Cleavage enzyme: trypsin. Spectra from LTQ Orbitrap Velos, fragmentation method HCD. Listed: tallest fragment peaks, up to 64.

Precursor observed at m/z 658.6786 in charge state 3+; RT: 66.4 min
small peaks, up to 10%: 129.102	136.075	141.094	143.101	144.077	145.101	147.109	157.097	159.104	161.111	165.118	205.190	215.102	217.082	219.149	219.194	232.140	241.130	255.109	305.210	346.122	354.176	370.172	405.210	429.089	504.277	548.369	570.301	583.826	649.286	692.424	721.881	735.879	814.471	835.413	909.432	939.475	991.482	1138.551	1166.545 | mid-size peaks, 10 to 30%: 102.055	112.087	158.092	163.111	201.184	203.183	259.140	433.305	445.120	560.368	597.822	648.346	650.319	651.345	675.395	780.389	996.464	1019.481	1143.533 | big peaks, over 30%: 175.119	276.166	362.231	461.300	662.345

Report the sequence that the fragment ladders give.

A neutral mass of 1973.014 Da follows from the precursor at m/z 658.6786 with charge 3+.

Take water plus a proton (19.018) as the start and read the y series from the C-terminus:
y1 175.119: +156.101 = R
y2 276.166: +101.047 = T
y3 405.210: +129.044 = E
y4 504.277: +99.067 = V
y5 651.345: +147.068 = F
y6 780.389: +129.044 = E
y7 909.432: +129.043 = E
y8 996.464: +87.032 = S
y9 1143.533: +147.069 = F
Last y ion to MH+: 830.49 = a gap, not read here

b ladder, starting at 1.007 for a proton, read from the N-terminus:
b1 362.231: +361.224 = G with the terminal +304.21
b2 461.300: +99.069 = V
b3 560.368: +99.068 = V
b4 675.395: +115.027 = D

b 675.395 plus y 1143.533 differs from the neutral mass plus two protons by 156.10 = R

The spectrum is assigned to [iTRAQ8plex]-GVVDRFSEEFVETR, calculated mass 1973.016 Da.

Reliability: 99%
Explained peaks: 175.119 is y1, 276.166 is y2, 405.210 is y3, 504.277 is y4, 651.345 is y5, 780.389 is y6, 909.432 is y7, 996.464 is y8, 1143.533 is y9, 650.319 is y10(2+), 362.231 is b1, 461.300 is b2, 560.368 is b3, 675.395 is b4, 597.822 is b8(2+), 662.345 is b9(2+), 735.879 is b10(2+), 158.092 is y1-17, 259.140 is y2-17, 814.471 is b5-17, 433.305 is a2, 215.102 is internal VD, 217.082 is internal SE, 346.122 is internal SEE, 102.055 is Imm-E, 112.087 is Imm-R-17, 305.210 is whole tag